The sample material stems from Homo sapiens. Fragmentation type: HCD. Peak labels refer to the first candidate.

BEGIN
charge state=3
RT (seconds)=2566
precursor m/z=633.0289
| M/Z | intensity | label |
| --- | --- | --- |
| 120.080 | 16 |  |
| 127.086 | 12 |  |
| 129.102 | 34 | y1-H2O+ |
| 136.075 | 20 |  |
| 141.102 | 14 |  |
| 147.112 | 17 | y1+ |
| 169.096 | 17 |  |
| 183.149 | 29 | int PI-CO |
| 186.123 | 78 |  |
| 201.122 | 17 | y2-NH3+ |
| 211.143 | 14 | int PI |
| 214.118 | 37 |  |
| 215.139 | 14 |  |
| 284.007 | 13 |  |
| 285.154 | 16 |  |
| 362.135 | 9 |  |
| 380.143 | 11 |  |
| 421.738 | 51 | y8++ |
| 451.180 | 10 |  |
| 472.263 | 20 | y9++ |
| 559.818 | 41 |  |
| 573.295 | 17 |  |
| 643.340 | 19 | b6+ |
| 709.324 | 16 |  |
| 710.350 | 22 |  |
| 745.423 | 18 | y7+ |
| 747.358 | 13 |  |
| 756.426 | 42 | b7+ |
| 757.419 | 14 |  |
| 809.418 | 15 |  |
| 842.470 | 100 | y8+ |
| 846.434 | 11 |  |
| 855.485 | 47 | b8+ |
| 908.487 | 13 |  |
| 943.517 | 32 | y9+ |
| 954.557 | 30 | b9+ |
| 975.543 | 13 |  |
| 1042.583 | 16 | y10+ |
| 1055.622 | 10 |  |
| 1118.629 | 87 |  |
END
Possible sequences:
  KTGIDQLVVTPISQAQAK, good
Mods: none; Chemical formula: C83H145N23O27; Calculated monoisotopic mass: 1896.0680 Da; Intensity explained: 47%; Bond coverage: 7 of 17; Neutral mass: 1896.065 Da; Residues the ladder does not order: K1-Q6, I12-A17